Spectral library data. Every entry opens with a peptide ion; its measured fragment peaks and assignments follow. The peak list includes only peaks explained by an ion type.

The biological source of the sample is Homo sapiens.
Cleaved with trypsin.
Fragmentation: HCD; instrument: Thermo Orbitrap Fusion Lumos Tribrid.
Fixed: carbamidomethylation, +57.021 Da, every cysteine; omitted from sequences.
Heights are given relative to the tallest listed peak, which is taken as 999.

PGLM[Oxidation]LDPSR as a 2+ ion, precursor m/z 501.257
86.096 [999] imm(L/I)
359.203 [386] y3+
155.081 [174] b2+
175.118 [87] y1+
127.086 [83] a2+
268.165 [48] b3+
587.314 [47] y5+
415.199 [44] b4+
643.310 [43] b6+
670.350 [42] y6-CH4SO+
840.457 [41] y8-CH4SO+
342.180 [38] y3-NH3+
474.230 [32] y4+
318.145 [30] internal-GLM[Oxidation]
579.313 [24] b6-CH4SO+
341.190 [22] y3-H2O+
351.203 [21] b4-CH4SO+
734.351 [19] y6+
158.092 [18] y1-NH3+
904.453 [16] y8+
783.437 [12] y7-CH4SO+
88.039 [11] imm(D)
Match confidence: secure, 99%